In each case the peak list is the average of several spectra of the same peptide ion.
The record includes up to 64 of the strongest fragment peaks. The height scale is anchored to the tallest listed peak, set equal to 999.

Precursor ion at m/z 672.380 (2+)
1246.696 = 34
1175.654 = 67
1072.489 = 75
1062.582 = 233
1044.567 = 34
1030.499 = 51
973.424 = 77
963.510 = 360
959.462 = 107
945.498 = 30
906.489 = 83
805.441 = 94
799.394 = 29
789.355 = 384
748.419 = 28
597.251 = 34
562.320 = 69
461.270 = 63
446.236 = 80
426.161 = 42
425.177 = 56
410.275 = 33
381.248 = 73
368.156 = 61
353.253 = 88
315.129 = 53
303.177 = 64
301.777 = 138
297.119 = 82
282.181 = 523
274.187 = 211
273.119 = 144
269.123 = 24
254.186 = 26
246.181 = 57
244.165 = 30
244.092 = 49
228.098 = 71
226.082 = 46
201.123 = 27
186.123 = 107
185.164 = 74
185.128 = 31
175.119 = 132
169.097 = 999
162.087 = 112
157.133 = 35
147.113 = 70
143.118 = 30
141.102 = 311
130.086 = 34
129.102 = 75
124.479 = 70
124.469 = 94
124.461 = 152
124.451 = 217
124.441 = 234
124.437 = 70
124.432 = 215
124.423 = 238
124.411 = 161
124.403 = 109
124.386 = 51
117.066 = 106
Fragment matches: 147.113 is y1 +K; 246.181 is y2 +V; 461.270 is y4 +SQ; 562.320 is y5 +T; 748.419 is y7 +SV; 805.441 is y8 +G; 906.489 is y9 +T; 963.510 is y10 +G; 1062.582 is y11 +V; 1175.654 is y12 +I; 1246.696 is y13 +A; 169.097 is b2 +PA; 282.181 is b3 +I; 381.248 is b4 +V; 129.102 is y1-H2O; 130.086 is y1-NH3; 945.498 is y10-H2O; 1044.567 is y11-H2O; 141.102 is a2; 254.186 is a3; 353.253 is a4; 157.133 is internal-AI-CO; 185.128 is internal-AI; 201.123 is internal-VT
Leading candidate: PAIVGTGSVTSQVK
Assignment confidence: firm
PTMs: none | Monoisotopic mass: 1342.7456 Da | Intensity explained: 46% | Protein: Phosphoenolpyruvate-protein phosphotransferase (ptsI, P08839) | Residues: 200-213 | Protein's organism: Escherichia coli

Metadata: The sample comes from Escherichia coli. Fragmentation used: HCD.